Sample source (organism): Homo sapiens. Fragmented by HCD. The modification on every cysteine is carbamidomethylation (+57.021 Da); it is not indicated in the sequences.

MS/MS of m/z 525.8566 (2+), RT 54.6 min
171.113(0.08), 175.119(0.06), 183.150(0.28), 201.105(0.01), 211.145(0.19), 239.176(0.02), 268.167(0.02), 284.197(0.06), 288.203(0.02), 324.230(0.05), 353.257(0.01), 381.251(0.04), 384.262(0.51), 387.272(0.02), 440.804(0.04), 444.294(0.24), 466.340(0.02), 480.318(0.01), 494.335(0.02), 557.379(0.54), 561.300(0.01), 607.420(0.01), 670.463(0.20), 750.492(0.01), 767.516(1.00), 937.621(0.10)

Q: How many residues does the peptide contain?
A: 10 residues in total.

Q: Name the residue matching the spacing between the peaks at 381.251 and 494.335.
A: The gap amounts to 113.084; the matching residue is leucine or isoleucine (L/I) at residue mass 113.084.

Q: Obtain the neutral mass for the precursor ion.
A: Taking the proton mass 1.00728 off the m/z and then multiplying by 2 gives 1049.699 Da.

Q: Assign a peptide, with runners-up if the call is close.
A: {"LGLPILGVLR": 0.99}

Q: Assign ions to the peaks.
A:
  171.11 b2
  175.12 y1
  183.15 internal LP-CO
  211.15 internal LP
  268.17 internal GLP
  284.20 b3
  288.20 y2
  324.23 internal LPI
  353.26 a4
  381.25 b4
  384.26 y7++
  387.27 y3
  440.80 y8++
  444.29 y4
  466.34 a5
  480.32 internal PILGV
  494.34 b5
  557.38 y5
  607.42 b6
  670.46 y6
  750.49 y7-NH3
  767.52 y7
  937.62 y9

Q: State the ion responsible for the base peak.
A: The ion y7 accounts for m/z 767.516: the last 7 residues (PILGVLR), charge 1+.